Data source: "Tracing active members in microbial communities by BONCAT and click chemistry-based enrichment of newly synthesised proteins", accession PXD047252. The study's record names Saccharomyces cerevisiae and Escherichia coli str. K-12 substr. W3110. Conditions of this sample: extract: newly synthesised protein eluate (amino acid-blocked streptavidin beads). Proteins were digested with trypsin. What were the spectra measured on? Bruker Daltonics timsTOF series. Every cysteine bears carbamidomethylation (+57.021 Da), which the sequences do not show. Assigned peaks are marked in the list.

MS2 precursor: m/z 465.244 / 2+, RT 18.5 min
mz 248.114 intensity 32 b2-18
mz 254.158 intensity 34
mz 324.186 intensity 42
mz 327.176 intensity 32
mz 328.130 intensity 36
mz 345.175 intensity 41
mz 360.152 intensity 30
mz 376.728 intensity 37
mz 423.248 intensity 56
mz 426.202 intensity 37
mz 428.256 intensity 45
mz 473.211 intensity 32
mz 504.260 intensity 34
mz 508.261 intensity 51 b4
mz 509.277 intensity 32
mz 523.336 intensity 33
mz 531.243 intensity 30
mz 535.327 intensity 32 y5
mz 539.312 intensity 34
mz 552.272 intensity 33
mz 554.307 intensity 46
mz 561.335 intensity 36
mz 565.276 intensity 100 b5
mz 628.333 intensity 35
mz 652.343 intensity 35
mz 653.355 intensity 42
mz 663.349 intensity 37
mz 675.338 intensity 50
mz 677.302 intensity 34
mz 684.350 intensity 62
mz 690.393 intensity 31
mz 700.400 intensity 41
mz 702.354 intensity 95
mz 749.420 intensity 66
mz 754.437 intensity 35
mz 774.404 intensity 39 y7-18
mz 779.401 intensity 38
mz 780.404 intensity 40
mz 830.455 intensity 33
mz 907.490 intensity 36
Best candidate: HQELGFKA
Certainty: 0.40
Also possible: -